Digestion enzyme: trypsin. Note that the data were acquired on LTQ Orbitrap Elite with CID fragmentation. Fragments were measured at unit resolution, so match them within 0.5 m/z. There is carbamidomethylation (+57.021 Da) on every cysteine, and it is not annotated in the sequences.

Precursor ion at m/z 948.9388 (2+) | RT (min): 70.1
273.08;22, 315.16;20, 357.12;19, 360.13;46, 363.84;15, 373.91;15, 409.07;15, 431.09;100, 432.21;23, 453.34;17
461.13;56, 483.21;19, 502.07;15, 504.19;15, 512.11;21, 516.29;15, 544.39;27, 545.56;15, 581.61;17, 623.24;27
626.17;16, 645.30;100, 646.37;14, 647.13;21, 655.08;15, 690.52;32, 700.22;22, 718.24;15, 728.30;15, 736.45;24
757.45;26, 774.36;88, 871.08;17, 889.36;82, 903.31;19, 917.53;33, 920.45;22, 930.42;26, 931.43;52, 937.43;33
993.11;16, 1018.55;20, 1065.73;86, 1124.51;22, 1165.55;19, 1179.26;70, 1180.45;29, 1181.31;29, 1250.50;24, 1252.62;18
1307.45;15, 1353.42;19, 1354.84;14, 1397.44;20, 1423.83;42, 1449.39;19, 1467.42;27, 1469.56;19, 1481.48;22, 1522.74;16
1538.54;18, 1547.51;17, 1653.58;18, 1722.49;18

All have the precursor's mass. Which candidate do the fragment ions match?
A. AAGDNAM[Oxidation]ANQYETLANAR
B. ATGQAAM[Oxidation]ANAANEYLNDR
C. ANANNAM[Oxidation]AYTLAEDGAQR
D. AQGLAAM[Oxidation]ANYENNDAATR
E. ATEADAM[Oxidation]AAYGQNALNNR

Choice A, AAGDNAM[Oxidation]ANQYETLANAR. Matches among the b and y ions: 17 for A, 9 for B, 5 for C, 4 for D and 2 for E.

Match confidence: 99%
Fragment annotation:
ion	m/z
y3	360.13
y4	431.09
y5	544.39
y6	645.30
y7	774.36
y8	937.43
y9	1065.73
y10	1179.26
y11	1250.50
y12	1397.44
b4	315.16
b7	647.13
b8	718.24
b12	1252.62
b13	1353.42
b17	1722.49
y8-NH3	920.45
b6-NH3	483.21
b8-H2O	700.22
b14-NH3	1449.39
y4 iso1	432.21
y6 iso1	646.37
y10 iso1	1180.45